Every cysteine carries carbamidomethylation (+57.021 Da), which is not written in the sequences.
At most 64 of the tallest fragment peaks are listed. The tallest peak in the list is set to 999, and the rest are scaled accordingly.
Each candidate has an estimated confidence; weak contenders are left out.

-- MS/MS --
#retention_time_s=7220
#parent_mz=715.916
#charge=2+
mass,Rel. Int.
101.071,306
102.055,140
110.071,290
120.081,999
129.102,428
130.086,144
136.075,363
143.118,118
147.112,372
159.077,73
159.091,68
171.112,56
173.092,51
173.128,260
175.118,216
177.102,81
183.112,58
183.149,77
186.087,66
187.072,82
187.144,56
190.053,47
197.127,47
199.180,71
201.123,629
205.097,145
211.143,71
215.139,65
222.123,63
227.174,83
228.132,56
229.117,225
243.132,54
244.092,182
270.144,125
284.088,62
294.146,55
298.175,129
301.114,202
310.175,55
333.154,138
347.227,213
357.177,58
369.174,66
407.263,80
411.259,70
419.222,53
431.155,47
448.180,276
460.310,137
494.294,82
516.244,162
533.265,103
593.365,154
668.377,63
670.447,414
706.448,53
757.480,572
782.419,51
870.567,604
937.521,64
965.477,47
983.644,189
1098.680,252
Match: FGQDIISPLLTVK, 0.99
Mods: none
Elemental formula: C67H111N15O19
Organism: Mytilus edulis
Observed mass: 1429.817 Da
Stretches of unproven order: F1-G2, P8-L9, T11-V12
Matched peaks: 101.071 is immonium Q, 120.081 is immonium F, 129.102 is y1-H2O, 130.086 is y1-NH3, 147.112 is y1, 173.128 is int(IS-CO), 177.102 is a2, 183.112 is int(IS-H2O), 183.149 is int(PL-CO), 186.087 is int(GQ), 187.144 is int(LT-CO), 197.127 is int(LT-H2O), 199.180 is int(II-CO), 201.123 is int(IS), 205.097 is b2, 211.143 is int(PL), 215.139 is int(LT), 227.174 is int(II), 229.117 is int(DI), 244.092 is int(QD), 298.175 is int(ISP), 301.114 is int(GQD), 333.154 is b3, 347.227 is y3, 357.177 is int(QDI), 411.259 is int(IISP), 431.155 is b4-NH3, 448.180 is b4, 460.310 is y4, 670.447 is y6, 757.480 is y7, 870.567 is y8, 983.644 is y9, 1098.680 is y10

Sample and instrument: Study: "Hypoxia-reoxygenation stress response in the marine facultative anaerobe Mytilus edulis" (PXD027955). Species sampled: Mytilus edulis. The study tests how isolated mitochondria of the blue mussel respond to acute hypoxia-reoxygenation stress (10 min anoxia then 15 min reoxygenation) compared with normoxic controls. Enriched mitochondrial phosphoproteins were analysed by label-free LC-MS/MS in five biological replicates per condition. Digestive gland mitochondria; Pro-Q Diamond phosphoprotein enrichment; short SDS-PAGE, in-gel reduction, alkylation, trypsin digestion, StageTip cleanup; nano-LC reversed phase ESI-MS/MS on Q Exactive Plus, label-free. Sample details: material: digestive gland mitochondria; extract: phosphoprotein enrichment; treatment: hypoxia-reoxygenation (10 min anoxia, 15 min reoxygenation). Proteins were subjected to digestion with trypsin.